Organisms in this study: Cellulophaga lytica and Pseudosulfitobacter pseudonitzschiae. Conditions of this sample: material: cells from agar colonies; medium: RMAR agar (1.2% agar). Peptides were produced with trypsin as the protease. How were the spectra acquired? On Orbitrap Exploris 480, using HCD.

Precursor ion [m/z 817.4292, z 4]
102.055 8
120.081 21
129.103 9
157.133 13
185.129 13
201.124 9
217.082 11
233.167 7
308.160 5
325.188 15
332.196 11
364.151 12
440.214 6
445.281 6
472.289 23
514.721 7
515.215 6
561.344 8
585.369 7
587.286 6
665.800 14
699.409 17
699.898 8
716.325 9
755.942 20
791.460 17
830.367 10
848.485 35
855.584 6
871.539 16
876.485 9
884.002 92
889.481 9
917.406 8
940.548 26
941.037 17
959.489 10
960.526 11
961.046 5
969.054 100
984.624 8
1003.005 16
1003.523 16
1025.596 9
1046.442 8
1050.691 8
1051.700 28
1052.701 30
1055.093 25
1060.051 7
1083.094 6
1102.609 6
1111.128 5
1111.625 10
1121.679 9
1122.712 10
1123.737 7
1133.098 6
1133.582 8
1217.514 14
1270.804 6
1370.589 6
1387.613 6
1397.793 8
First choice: NPIDFENSEGNLGIANAIFEHLSAKLPISR
Posterior probability: 0.95
Chemical formula: C145H228N40O46
Calculated monoisotopic mass: 3265.6731 Da
Error: +4.5 ppm
Share of listed intensity explained: 64%
Bonds covered: 20 of 29
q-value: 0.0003
From protein: Adenylosuccinate lyase (Celly_0145, F0RG20)
Position in protein: 302-331
Order not fixed by the main ion series: N1-I3, G10-N11, F19-E20, S23-K25, P27-R30
Assigned peaks:
102.055 8 imm E
120.081 21 imm F
129.103 9 unknown
157.133 13 int(IA-CO)
185.129 13 int(IA)
201.124 9 int(LS)
217.082 11 int(SE)
233.167 7 unknown
308.160 5 b3-NH3
325.188 15 b3
332.196 11 int(AIF)
364.151 12 unknown
440.214 6 b4
445.281 6 unknown
472.289 23 y4
514.721 7 unknown
515.215 6 unknown
561.344 8 y10^2
585.369 7 y5
587.286 6 b5
665.800 14 unknown
699.409 17 unknown
699.898 8 unknown
716.325 9 b6
755.942 20 y13^2
791.460 17 y14^2
830.367 10 b7
848.485 35 y15^2
855.584 6 unknown
871.539 16 y8
876.485 9 unknown
884.002 92 y16^2
889.481 9 unknown
917.406 8 b8
940.548 26 y17^2
941.037 17 unknown
959.489 10 unknown
960.526 11 unknown
961.046 5 unknown
969.054 100 y18^2
984.624 8 y9
1003.005 16 unknown
1003.523 16 unknown
1025.596 9 y19^2
1046.442 8 b9
1050.691 8 unknown
1051.700 28 unknown
1052.701 30 unknown
1055.093 25 unknown
1060.051 7 unknown
1083.094 6 unknown
1102.609 6 y21-NH3^2
1111.128 5 y21^2
1111.625 10 y21^2 iso1
1121.679 9 y10
1122.712 10 unknown
1123.737 7 unknown
1133.098 6 unknown
1133.582 8 unknown
1217.514 14 b11
1270.804 6 unknown
1370.589 6 b13-NH3
1387.613 6 b13
1397.793 8 y12